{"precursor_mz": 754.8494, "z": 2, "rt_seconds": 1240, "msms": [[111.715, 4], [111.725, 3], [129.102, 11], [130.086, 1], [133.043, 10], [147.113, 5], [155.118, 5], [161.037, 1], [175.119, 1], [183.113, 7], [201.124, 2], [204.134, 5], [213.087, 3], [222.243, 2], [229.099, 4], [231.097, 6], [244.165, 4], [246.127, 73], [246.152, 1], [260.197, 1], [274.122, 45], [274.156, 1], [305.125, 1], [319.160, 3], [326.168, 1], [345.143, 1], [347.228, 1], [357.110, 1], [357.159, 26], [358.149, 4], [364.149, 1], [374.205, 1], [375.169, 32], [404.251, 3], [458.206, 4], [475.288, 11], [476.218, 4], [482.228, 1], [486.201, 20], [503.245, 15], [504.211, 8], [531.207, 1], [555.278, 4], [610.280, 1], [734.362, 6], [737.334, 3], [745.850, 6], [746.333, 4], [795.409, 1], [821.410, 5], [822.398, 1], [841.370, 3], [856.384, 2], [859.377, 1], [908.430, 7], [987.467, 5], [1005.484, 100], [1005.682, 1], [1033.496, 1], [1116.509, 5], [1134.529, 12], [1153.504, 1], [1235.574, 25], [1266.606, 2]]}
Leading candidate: C(cam)LTEPSSGSDAGSIK 99%
Mods: carbamidomethylation on C1
Chemical formula: C60H101N17O26S
Precursor mass error: +1.2 ppm
Bond coverage: 10 of 14
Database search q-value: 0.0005
Protein match: Very long-chain specific acyl-CoA dehydrogenase, mitochondrial (PSYICH_LOCUS4411, A0A9P0CMP5)
Position in protein: 191-205
Protein's organism: Psylliodes chrysocephalus
Precursor neutral mass: 1507.684 Da
Specificity: one end was not made by the enzyme
Residues whose order the peaks leave open: C1-L2, G8-D10
Peak identities:
y1 147.113
y2 260.197
y3 347.228
y4 404.251
y5 475.288
y8 734.362
y10 908.430
y11 1005.484
y11^2 503.245
y12 1134.529
y13 1235.574
b2 274.122
b3 375.169
b4 504.211
y1-18 129.102
y1-17 130.086
y11-18 987.467
y12-18 1116.509
b3-18 357.159
b4-18 486.201
a1 133.043
a2 246.127
a4 476.218
prec-18^2 745.850
prec-17^2 746.333
internal-SI-18 183.113
internal-SI 201.124
internal-TE-18 213.087
internal-TE 231.097
internal-PSSGSD 531.207

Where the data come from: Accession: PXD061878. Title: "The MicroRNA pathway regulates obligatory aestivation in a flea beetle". The sample was taken from Psylliodes chrysocephalus. Sample conditions: material: whole body, adult females (pool of 4). Proteolytic enzyme: trypsin. The peptide ions were fragmented by HCD; the mass spectrometer was Q Exactive.